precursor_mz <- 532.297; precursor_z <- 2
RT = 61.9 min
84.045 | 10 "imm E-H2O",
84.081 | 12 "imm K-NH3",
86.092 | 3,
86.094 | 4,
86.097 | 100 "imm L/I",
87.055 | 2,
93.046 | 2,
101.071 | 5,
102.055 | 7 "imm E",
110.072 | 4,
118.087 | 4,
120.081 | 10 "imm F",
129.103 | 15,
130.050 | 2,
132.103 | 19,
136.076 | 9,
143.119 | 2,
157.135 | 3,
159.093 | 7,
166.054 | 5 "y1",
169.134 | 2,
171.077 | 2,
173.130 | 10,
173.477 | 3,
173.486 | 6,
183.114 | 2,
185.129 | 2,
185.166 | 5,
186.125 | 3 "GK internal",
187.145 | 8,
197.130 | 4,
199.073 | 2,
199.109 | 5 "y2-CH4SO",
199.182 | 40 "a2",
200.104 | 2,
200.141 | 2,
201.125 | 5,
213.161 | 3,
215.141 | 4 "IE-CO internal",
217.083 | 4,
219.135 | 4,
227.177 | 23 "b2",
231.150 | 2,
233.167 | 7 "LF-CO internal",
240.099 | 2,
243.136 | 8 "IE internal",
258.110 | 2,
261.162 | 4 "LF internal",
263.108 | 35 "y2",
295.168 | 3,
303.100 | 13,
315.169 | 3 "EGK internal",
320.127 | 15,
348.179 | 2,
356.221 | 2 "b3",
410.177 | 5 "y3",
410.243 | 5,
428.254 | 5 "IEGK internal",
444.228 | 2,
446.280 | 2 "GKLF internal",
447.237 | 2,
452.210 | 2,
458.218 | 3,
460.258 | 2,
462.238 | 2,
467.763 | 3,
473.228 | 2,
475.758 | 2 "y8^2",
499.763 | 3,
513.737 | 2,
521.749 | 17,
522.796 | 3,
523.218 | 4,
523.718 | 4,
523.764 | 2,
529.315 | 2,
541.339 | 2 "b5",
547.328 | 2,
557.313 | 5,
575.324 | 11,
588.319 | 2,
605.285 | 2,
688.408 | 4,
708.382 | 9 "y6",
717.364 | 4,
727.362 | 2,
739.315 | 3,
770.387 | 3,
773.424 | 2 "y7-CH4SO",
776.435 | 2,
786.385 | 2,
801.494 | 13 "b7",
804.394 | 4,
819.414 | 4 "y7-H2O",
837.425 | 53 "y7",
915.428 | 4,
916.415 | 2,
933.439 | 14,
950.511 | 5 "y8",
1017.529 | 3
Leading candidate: IIEGKLFPM[+15.9949] (very strong, 99%)
Mods: oxidation on M9
Formula: C50H82N10O13S
Theoretical neutral mass: 1062.5784 Da
Backbone bonds with an ion: 7 of 8
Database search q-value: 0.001
Source protein: Dynamin-like GTPase OPA1, mitochondrial (OPA1, O60313)
Organism: Homo sapiens
Precursor neutral mass: 1062.579 Da
Order taken from the database: G4-K5

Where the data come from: The biological source of the sample is Homo sapiens. Sample conditions: run type: fraction series; strain: SK-N-MC expressing HLA-A*02:01; material: cells; health: Ewing sarcoma; treatment: interferon gamma; dose: 100 IU/mL; time: 24 h; extract: HLA class I peptides (bb7.2 immunoprecipitation); fraction: 7. The spectra come from peptides that were not subjected to protease digestion. The fragmentation method was HCD, and the measurements were made on Orbitrap Fusion.